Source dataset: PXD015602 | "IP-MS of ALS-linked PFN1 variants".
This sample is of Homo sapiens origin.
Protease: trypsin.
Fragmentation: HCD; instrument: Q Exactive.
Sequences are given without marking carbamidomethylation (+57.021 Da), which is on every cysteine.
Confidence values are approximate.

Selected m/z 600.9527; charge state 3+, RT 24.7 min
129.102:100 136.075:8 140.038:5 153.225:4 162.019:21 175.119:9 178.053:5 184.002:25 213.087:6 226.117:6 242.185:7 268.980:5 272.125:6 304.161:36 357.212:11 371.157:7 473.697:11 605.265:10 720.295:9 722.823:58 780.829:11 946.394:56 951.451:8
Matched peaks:
* 175.12 = y1 +R
* 304.16 = y2 +E
* 605.27 = y4 +WD
* 720.30 = y5 +D
* 946.39 = y7 +PE
* 473.70 = y7++
* 722.82 = y12++
* 242.19 = b2 +IK
* 357.21 = b3 +D
* 213.09 = internal DP
* 371.16 = internal PDAS
Peptide: IKDPDASKPEDWDER
Assignment confidence: 0.99
Modifications: none | Chemical formula: C77H117N21O29 | Cleavages seen: 7 of 14 | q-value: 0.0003 | Organism: Homo sapiens | Precursor neutral mass: 1799.836 Da | Residues the ladder does not order: I1-K2, P4-K8, P9-E10, W12-D13